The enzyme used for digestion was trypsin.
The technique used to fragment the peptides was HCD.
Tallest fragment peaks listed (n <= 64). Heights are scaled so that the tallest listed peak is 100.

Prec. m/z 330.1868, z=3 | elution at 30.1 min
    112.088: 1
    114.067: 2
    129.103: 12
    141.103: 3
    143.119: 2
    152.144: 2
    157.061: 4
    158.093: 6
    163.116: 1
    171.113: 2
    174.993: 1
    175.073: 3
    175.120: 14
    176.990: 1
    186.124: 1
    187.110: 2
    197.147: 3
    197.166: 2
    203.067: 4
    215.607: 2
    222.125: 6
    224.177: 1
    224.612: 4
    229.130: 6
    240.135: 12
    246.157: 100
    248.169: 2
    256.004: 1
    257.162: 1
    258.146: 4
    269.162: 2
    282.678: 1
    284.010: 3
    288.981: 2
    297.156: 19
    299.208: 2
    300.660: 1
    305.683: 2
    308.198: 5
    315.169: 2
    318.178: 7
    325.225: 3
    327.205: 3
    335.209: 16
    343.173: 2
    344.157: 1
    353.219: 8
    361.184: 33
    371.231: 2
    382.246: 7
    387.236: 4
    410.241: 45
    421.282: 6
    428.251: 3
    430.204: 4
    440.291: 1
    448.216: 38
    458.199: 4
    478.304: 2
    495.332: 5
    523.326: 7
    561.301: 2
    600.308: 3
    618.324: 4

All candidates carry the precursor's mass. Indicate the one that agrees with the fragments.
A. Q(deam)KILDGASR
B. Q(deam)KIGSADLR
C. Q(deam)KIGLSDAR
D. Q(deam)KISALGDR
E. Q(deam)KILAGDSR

Option C: Q(deam)KIGLSDAR.

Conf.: 99%
Peak assignments: 112.088 [Imm-R-NH3], 143.119 [internal-IG-CO], 158.093 [y1-NH3], 171.113 [internal-IG], 175.073 [internal-SD-CO], 175.120 [y1], 203.067 [internal-SD], 215.607 [y4-H2O 2+], 224.612 [y4 2+], 229.130 [y2-NH3], 240.135 [b2-H2O], 246.157 [y2], 258.146 [b2], 299.208 [internal-KIG], 300.660 [y6-H2O 2+], 305.683 [b6-H2O 2+], 343.173 [y3-H2O], 344.157 [y3-NH3], 353.219 [b3-H2O], 361.184 [y3], 371.231 [b3], 410.241 [b4-H2O], 428.251 [b4], 430.204 [y4-H2O], 448.216 [y4], 523.326 [b5-H2O], 561.301 [y5], 600.308 [y6-H2O], 618.324 [y6]